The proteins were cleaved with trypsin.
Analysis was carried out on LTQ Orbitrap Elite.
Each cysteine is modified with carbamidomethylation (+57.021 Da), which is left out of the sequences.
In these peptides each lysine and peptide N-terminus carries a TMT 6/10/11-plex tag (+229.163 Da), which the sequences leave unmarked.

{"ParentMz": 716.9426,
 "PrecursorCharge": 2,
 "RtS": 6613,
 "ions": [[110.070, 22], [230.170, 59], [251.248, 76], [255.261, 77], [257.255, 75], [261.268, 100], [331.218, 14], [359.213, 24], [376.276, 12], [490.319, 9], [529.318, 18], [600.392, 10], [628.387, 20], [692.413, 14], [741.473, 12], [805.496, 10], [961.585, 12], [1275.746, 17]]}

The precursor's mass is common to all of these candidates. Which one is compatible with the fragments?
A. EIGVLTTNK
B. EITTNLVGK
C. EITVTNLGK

A, namely EIGVLTTNK. Matched b and y ions stand at 9 for A, 3 for B and 3 for C.

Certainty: confident, 99%
Annotation: 230.170 tag ion, 359.213 b1, 628.387 b4, 529.318 b3, 331.218 a1, 692.413 y4, 741.473 b5, 961.585 y7, 376.276 y1, 805.496 y5, 600.392 a4, 490.319 y2